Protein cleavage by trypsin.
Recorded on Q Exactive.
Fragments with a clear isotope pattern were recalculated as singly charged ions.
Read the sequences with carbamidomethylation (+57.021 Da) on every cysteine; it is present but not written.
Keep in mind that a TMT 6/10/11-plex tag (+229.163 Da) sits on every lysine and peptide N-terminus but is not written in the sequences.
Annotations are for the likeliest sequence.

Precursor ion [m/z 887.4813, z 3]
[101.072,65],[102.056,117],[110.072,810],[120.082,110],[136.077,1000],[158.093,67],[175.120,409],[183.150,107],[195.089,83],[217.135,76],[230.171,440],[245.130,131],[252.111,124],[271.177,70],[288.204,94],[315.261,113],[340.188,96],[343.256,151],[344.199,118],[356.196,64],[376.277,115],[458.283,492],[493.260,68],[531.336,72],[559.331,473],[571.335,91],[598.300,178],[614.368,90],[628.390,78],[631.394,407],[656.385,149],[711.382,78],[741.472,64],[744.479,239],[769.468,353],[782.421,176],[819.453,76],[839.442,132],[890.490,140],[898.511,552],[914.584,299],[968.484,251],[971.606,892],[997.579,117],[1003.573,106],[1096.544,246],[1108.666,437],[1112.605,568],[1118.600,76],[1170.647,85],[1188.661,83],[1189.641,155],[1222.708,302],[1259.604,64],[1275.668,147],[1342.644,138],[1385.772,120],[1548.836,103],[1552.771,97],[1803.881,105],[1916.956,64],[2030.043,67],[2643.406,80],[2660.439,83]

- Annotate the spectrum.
  102.056,E immonium
110.072,H immonium
120.082,F immonium
136.077,Y immonium
158.093,y1-NH3
175.120,y1
195.089,internal-HG
217.135,internal-PF-CO
230.171,tag ion
245.130,internal-PF
252.111,internal-NH
271.177,y2-NH3
288.204,y2
315.261,a1
340.188,internal-PIE
343.256,b1
344.199,internal-PFV
458.283,b2
531.336,a3
559.331,b3
614.368,y5-NH3
628.390,a4
631.394,y5
656.385,b4
741.472,a5
744.479,y6
769.468,b5
898.511,b6
914.584,y8
971.606,y9
997.579,b7
1108.666,y10
1112.605,b8
1222.708,y11
1275.668,b9
1385.772,y12
1548.836,y13
1552.771,b11
1803.881,b14
1916.956,b15
2030.043,b16
2660.439,precursor

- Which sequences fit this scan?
  IDTPIEVDYYNHGGILPFVLR [99%]

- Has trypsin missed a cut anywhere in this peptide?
  Count: 0.